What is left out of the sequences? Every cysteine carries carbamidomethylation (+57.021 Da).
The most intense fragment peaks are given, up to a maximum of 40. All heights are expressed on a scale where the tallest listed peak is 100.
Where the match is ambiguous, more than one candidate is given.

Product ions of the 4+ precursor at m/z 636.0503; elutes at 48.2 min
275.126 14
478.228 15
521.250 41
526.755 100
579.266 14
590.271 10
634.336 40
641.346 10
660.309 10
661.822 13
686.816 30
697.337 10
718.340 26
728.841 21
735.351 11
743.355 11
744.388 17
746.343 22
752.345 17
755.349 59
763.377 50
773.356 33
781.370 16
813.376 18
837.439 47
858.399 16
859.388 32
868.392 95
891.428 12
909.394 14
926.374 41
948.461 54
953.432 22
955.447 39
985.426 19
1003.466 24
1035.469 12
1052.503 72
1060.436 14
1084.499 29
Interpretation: HHVVVSM(ox)PEHSAEHGQELGGTMR
Match probability: 99%
Chemical formula: C105H165N35O35S2 | Protein: CTP synthase (BN1205_105030, B6KVB6) | Location: 505-527 | Protein's organism: Toxoplasma gondii | Order not shown by the fragments: S6-M7, P8-E9, S11-E13, G19-R23
Fragment annotation: [(521.250, "y5"), (634.336, "y6"), (763.377, "y7"), (891.428, "y8"), (948.461, "y9"), (686.816, "y13(2+)"), (755.349, "y14(2+)"), (868.392, "y16(2+)"), (579.266, "y16(3+)"), (985.426, "y18(2+)"), (1084.499, "y20(2+)"), (275.126, "b2"), (728.841, "b13(2+)"), (746.343, "y7-NH3"), (859.388, "y16-H2O(2+)"), (953.432, "y18-CH4SO(2+)"), (1052.503, "y20-CH4SO(2+)"), (641.346, "b6-H2O")]

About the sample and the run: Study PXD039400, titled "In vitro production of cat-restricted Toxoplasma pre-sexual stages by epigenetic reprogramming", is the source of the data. The study covers Homo sapiens and Toxoplasma gondii RH. Digestion enzyme: trypsin. Instrument: Q Exactive HF.